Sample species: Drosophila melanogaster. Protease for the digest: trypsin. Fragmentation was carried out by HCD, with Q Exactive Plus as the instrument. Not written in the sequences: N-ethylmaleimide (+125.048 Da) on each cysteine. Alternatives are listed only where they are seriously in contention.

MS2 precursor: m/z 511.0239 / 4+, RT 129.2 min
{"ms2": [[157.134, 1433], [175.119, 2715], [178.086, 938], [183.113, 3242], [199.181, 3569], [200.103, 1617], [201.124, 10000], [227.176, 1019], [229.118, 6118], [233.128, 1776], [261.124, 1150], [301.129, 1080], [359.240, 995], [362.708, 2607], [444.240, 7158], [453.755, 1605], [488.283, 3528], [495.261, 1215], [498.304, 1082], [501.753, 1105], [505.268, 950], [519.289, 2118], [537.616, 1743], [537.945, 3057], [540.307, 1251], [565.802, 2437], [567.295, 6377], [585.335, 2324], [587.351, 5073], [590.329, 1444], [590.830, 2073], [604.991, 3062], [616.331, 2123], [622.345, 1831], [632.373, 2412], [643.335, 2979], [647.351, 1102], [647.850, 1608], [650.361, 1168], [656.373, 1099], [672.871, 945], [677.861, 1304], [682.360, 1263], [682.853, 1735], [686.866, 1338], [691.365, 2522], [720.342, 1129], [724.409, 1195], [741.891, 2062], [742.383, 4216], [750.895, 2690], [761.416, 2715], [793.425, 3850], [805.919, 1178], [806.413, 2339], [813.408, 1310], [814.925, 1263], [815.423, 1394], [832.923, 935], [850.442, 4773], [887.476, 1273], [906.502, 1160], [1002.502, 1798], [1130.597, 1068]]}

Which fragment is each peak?
- 175.119: y1 +R
- 359.240: y3 +AI
- 488.283: y4 +E
- 587.351: y5 +V
- 724.409: y6 +H
- 362.708: y6++
- 887.476: y7 +Y
- 444.240: y7++
- 1002.502: y8 +D
- 501.753: y8++
- 1130.597: y9 +K
- 565.802: y9++
- 622.345: y10++ +I
- 686.866: y11++ +E
- 750.895: y12++ +Q
- 814.925: y13++ +Q
- 850.442: y14++ +A
- 567.295: y14+++
- 604.991: y15+++ +I
- 643.335: y16+++ +D
- 229.118: b2 +LD
- 677.861: y11-H2O++
- 741.891: y12-H2O++
- 742.383: y12-NH3++
- 805.919: y13-H2O++
- 806.413: y13-NH3++
- 832.923: b14-H2O++
- 201.124: a2
- 200.103: internal-AQ
- 301.129: internal-YH
- 815.423: y13++ isotope

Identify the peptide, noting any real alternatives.
LDIAQQEIKDYHVEAIR (very high)

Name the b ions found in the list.
b2.

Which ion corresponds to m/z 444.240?
Peak at m/z 444.240, assigned y7++: the last 7 residues (YHVEAIR), charge 2+.

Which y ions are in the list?
y1, y3, y4, y5, y6, y7, y8, y9, y10, y11, y12, y13, y14, y15 and y16.

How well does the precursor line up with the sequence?
Theoretical m/z 511.0233; mass error +1.2 ppm.